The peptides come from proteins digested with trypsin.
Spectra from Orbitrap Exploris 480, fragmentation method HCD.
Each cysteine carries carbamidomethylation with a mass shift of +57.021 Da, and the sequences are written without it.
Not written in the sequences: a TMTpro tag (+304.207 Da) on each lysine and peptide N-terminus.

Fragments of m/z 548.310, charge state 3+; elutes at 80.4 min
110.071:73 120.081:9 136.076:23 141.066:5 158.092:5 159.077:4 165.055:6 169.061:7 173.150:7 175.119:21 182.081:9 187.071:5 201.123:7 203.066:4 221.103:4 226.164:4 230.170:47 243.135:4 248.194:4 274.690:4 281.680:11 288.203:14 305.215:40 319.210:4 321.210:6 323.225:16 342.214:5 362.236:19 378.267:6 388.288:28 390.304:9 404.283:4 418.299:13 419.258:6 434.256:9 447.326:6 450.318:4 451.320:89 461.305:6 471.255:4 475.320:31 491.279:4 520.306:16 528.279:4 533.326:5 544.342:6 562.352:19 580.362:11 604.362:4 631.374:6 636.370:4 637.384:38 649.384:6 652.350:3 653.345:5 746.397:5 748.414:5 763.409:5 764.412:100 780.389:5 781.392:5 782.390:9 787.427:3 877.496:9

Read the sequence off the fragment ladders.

Converting the precursor at m/z 548.310 (3+) to neutral mass gives 1641.908 Da.

y series, reading in from the C-terminus, initial value water plus a proton (19.018):
y1 451.320: +432.302 = K(+304.21)
y2 580.362: +129.042 = E
y3 637.384: +57.022 = G
What is left from the last y ion to MH+: 1005.53 = an unassigned stretch

b-ion ladder, read starting at the N-terminus, from a single proton (1.007):
b1 362.236: +361.229 = G with the terminal +304.21
b2 475.320: +113.084 = L/I
b3 562.352: +87.032 = S
b4 649.384: +87.032 = S
b5 764.412: +115.028 = D
b6 877.496: +113.084 = L/I

Given the precursor mass, the b ion at 877.496 and the y ion at 637.384 break bonds that are 129.04 apart: E

matched_peptide = GLSSDLEGEK; calculated_mass = 1641.907 Da. Note that the steps do not separate L from I.

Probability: 99%
Interpreted peaks:
mz,ion
159.077,internal-EG-CO
169.061,internal-EG-H2O
187.071,internal-EG
201.123,internal-LS
203.066,internal-SD
226.164,y1 2+
243.135,internal-LE
281.680,y2-H2O 2+
305.215,tag ion
362.236,b1
447.326,a2
451.320,y1
475.320,b2
544.342,b3-H2O
562.352,b3
580.362,y2
631.374,b4-H2O
637.384,y3
649.384,b4
746.397,b5-H2O
748.414,y4-H2O
764.412,b5
877.496,b6